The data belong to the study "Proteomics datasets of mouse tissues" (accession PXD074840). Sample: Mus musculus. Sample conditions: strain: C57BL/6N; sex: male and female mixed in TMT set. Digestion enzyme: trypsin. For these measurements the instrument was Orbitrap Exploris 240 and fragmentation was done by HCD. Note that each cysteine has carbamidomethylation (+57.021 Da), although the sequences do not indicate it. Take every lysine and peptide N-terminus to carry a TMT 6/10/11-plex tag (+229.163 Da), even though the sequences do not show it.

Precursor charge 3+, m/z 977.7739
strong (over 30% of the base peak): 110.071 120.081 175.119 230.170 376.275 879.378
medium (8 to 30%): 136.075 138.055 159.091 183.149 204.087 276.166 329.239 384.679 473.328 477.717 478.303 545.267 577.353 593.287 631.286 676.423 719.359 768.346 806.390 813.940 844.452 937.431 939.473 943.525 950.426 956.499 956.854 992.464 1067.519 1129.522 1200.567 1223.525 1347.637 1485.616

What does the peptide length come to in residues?
Number of residues: 25.

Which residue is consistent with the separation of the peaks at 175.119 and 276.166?
The spacing of 101.047 matches threonine (T), whose residue mass is 101.048.

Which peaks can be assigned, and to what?
175.119,y1
276.166,y2
593.287,y5
879.378,y8
992.464,y9
1129.522,y10
1200.567,y11
1347.637,y12
329.239,b1
719.359,b5
806.390,b6
937.431,b7
1223.525,b10
1485.616,b12
110.071,imm(H)
120.081,imm(F)
230.170,intact tag

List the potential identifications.
* VGDSMSMGNDFDVFAHIGNDTSETR: almost certain, 99%

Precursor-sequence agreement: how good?
The m/z calculates to 977.7744, so the error is -0.5 ppm.

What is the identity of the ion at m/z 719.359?
The peak at m/z 719.359 belongs to b5, i.e. the first 5 residues (VGDSM), charge 1+.